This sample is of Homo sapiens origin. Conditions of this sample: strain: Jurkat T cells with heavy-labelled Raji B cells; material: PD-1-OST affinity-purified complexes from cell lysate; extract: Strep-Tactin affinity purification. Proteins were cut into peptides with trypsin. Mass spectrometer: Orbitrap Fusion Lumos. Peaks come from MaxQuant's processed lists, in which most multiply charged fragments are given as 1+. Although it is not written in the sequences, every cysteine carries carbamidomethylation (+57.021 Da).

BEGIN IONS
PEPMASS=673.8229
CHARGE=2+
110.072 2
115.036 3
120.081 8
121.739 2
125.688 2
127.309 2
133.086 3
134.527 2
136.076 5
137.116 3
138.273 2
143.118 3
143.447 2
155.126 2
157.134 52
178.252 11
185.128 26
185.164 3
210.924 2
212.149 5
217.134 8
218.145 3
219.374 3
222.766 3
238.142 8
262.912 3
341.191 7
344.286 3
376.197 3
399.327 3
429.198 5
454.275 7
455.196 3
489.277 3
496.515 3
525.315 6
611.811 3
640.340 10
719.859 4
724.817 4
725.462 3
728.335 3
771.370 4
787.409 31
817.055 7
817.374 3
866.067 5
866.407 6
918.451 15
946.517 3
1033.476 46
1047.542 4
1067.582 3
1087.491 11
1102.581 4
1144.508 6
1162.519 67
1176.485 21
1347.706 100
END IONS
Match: ALEDMFDALEGK[Label:13C(6)15N(2)] [near certain]
Elemental formula: C52[13C]6H91N11[15N]2O21S
Theoretical neutral mass: 1345.6315 Da
Precursor mass error: -0.2 ppm
Matched intensity: 52%
Bonds covered: 10 of 11
Explained peaks:
1162.519 y(10)
157.134 a(2)
1033.476 y(9)
787.409 y(7)
185.128 b(2)
918.451 y(8)
640.340 y(6)
120.081 Imm-F
341.191 y(3)
454.275 y(4)
1144.508 y(10)-H2O
525.315 y(5)
212.149 y(2)
429.198 b(4)
137.116 y(1)-H2O
155.126 y(1)